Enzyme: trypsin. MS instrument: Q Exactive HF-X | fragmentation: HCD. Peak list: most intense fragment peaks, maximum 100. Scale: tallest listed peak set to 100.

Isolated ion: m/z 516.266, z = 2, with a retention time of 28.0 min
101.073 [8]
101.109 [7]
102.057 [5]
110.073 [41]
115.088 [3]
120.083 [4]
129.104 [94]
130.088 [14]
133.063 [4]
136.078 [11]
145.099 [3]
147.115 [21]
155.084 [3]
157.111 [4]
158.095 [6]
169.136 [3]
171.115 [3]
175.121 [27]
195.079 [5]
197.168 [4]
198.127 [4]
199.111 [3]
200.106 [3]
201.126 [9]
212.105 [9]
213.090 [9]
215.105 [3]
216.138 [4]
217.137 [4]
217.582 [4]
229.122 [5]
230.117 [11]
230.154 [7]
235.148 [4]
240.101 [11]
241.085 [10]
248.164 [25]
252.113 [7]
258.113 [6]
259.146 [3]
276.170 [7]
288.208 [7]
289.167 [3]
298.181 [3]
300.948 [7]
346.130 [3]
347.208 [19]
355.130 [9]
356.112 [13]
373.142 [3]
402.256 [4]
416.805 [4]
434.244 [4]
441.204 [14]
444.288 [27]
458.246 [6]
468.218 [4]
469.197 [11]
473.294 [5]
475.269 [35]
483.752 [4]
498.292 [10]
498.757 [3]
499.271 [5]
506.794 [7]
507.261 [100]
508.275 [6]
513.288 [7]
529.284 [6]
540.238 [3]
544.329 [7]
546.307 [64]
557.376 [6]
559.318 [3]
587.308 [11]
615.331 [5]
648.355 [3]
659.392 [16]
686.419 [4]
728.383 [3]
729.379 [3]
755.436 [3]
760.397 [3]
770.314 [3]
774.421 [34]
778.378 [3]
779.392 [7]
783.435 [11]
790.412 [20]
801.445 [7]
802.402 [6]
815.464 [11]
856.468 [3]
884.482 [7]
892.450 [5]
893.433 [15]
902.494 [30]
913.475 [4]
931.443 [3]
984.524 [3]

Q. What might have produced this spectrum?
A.
- QEDLAQATR, probability 99%

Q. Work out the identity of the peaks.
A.
101.073,a1
102.057,imm. E
157.111,y1-H2O
158.095,y1-NH3
175.121,y1
230.117,a2
240.101,b2-H2O
241.085,b2-NH3
258.113,b2
259.146,y2-NH3
276.170,y2
347.208,y3
355.130,b3-H2O
356.112,b3-NH3
373.142,b3
458.246,y4-NH3
468.218,b4-H2O
469.197,b4-NH3
475.269,y4
507.261,precursor-H2O++
529.284,y5-NH3
540.238,b5-NH3
546.307,y5
659.392,y6
774.421,y7

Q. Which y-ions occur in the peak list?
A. y1, y2, y3, y4, y5, y6 and y7.

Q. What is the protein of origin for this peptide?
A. Divalent metal cation transporter MntH (mntH, A0AB35FXP4, Leuconostoc gelidum), residues 101 to 109; the same sequence is also encoded elsewhere (other genes: 1).